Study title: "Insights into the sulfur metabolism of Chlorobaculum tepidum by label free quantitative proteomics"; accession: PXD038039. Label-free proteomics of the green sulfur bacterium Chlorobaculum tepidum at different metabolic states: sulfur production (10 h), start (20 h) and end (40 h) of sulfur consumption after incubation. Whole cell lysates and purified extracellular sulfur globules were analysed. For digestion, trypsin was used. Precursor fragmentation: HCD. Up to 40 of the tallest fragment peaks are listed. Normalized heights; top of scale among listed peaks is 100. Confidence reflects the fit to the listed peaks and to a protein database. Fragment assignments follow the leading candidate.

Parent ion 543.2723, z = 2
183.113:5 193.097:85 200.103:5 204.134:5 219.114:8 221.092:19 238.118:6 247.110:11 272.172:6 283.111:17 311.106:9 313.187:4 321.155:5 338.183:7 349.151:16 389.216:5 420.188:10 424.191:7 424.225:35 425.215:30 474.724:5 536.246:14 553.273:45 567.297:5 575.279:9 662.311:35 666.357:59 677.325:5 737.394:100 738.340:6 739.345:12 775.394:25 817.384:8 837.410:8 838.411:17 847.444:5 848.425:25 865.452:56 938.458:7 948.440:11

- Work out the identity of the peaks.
  y2: 338.183
y3: 425.215
y4: 553.273
y5: 666.357
y6: 737.394
y7: 865.452
b2: 221.092
b3: 349.151
b4: 420.188
y4-17: 536.246
y7-18: 847.444
y7-17: 848.425
y7-18^2+: 424.225
a2: 193.097
a3: 321.155
internal QA: 200.103
internal QAL: 313.187

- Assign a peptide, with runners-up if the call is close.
  - GYQALQSYR, 99%
Probable co-eluting peptide: M[+15.9949]YLSGEVDR, charge 2, m/z 543.25; its peaks: b2 311.106, y3 389.216, b3 424.191, y5 575.279, y6 662.311, y7 775.394, y8 938.458